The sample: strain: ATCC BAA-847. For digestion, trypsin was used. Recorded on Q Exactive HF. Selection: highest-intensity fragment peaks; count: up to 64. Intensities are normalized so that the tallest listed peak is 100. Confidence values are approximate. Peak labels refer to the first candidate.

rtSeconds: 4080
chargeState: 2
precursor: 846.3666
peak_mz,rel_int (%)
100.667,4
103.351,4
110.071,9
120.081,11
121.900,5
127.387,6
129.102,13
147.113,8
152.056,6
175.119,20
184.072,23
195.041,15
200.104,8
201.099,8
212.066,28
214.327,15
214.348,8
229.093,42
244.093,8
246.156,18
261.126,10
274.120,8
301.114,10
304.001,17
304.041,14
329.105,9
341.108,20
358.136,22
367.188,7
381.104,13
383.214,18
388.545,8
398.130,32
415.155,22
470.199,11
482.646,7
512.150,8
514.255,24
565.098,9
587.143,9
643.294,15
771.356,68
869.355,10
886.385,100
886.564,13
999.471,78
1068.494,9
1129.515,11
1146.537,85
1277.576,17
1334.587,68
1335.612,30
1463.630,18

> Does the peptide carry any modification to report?
Yes, it bears deamidation on N8.

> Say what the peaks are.
175.119: y(1) +R, 246.156: y(2) +A, 383.214: y(3) +H, 514.255: y(4) +M, 643.294: y(5) +E, 771.356: y(6) +Q, 886.385: y(7) +N(deam), 999.471: y(8) +I, 1146.537: y(9) +F, 1277.576: y(10) +M, 1334.587: y(11) +G, 1463.630: y(12) +E, 229.093: b(2) +NN, 358.136: b(3) +E, 415.155: b(4) +G, 869.355: y(7)-NH3, 1129.515: y(9)-NH3, 212.066: b(2)-NH3, 341.108: b(3)-NH3, 398.130: b(4)-NH3, 201.099: a(2), 244.093: int NE, 301.114: int NEG, 110.071: H immonium, 120.081: F immonium

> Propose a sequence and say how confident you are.
NNEGMFIN(deam)QEMHAR
Confidence: confident

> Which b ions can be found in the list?
b2, b3 and b4.

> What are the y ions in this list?
y1, y2, y3, y4, y5, y6, y7, y8, y9, y10, y11 and y12.